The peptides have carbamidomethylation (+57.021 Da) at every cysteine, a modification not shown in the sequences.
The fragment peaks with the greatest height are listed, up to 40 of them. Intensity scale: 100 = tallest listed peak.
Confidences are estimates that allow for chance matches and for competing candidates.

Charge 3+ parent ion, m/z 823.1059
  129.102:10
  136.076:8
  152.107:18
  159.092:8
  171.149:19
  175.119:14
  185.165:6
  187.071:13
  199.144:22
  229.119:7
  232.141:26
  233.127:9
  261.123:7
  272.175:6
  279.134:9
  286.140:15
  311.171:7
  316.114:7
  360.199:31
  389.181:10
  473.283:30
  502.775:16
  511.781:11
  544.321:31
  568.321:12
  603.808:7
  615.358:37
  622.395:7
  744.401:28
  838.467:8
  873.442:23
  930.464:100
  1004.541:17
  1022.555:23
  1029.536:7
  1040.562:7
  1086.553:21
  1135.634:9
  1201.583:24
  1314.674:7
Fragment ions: 175.119 [y1 +R], 232.141 [y2 +G], 360.199 [y3 +Q], 473.283 [y4 +I], 544.321 [y5 +A], 615.358 [y6 +A], 744.401 [y7 +E], 873.442 [y8 +E], 930.464 [y9 +G], 1029.536 [y10 +V], 1086.553 [y11 +G], 1201.583 [y12 +D], 1314.674 [y13 +I], 199.144 [b2 +VV], 622.395 [b5 +INK[Crotonyl]], 838.467 [b7 +DT], 1040.562 [b9 +TT], 1022.555 [b9-H2O], 511.781 [b9-H2O++], 1135.634 [b10-H2O], 568.321 [b10-H2O++], 171.149 [a2], 187.071 [GE internal], 229.119 [ID internal], 286.140 [IDG internal], 311.171 [NK[Crotonyl] internal], 316.114 [GEE internal]
Shortlist:
#1 VVINK[Crotonyl]DTTTIIDGVGEEAAIQGR, 99%
Modified residues: crotonylation on K5 | Elemental formula: C106H179N29O38 | Mass error: -0.3 ppm | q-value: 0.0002 | Source protein: Chaperonin GroEL (groEL, P0A6F7) | Position in protein: 323-345 | Precursor neutral mass: 2466.296 Da | Stretches of unproven order: I3-K5, D6-T7

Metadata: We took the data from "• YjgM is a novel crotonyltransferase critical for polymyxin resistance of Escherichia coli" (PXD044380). organism=Escherichia coli. Conditions of this sample: material: whole-cell protein; genotype: wild type; extract: crotonyl-lysine peptide enrichment. Enzymatic digestion was performed using trypsin. Fragment spectra were generated by HCD and measured on Q Exactive.